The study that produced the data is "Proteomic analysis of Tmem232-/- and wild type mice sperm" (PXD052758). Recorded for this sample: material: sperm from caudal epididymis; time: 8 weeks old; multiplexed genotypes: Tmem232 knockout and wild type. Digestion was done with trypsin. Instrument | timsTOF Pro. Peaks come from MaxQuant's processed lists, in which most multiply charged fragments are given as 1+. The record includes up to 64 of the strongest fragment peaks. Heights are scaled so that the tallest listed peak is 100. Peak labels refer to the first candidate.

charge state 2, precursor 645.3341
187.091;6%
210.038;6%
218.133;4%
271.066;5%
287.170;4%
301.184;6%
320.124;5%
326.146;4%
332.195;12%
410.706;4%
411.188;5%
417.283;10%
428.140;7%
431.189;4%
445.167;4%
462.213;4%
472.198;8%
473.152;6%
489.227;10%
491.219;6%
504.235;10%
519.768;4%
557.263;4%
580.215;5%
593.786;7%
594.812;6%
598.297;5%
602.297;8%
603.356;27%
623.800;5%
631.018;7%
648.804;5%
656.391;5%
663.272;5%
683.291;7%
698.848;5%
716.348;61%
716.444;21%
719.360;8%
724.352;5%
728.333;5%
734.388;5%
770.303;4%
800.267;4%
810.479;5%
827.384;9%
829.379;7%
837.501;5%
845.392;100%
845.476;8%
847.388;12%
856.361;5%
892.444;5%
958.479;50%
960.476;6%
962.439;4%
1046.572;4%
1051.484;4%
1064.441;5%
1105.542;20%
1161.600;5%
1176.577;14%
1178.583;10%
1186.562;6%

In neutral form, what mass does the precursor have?
That works out to 1288.654 Da: (m/z − 1.00728) × 2.

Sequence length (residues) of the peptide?
11 residues long.

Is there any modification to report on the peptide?
The answer is yes: carbamidomethylation on C8.

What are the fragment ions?
489.227,y4
716.348,y6
845.392,y7
958.479,y8
1105.542,y9
1176.577,y10
332.195,b3
472.198,y4-17
827.384,y7-18

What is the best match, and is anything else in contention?
LAFIENLC[Carbamidomethyl]GPR (prob. 99%)